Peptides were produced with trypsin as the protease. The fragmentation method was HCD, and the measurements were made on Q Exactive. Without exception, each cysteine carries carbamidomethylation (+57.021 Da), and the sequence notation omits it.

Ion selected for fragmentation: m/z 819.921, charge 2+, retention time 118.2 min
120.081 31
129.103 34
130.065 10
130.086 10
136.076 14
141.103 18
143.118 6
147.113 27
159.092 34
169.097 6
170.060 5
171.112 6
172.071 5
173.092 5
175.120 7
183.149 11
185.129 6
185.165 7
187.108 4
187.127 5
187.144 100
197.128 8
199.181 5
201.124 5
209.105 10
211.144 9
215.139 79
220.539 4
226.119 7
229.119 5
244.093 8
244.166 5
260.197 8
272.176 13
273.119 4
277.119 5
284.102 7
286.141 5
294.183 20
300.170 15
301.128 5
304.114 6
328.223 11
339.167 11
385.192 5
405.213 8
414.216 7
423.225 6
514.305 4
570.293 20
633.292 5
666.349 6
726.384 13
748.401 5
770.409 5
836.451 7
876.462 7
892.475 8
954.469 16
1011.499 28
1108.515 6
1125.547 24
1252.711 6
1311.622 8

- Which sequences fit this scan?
  1) TIIWNGPMGVFEFK (prob. 0.99)

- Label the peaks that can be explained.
  120.081 = immonium F | 129.103 = y1-H2O | 130.086 = y1-NH3 | 147.113 = y1 | 159.092 = immonium W | 172.071 = internal-NG | 187.144 = a2 | 197.128 = b2-H2O | 215.139 = b2 | 272.176 = internal-IW-CO | 277.119 = internal-FE | 294.183 = y2 | 300.170 = internal-IW | 301.128 = internal-WN | 328.223 = b3 | 385.192 = internal-PMGV | 405.213 = y3-H2O | 414.216 = internal-IWN | 423.225 = y3 | 514.305 = b4 | 570.293 = y4 | 726.384 = y6 | 954.469 = y8 | 1011.499 = y9 | 1108.515 = y10-NH3 | 1125.547 = y10 | 1311.622 = y11

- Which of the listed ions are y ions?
  y1, y2, y3, y4, y6, y8, y9, y10 and y11.

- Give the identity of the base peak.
  You are looking at a2 at m/z 187.144, which corresponds to the first 2 residues (TI), charge 1+, minus CO.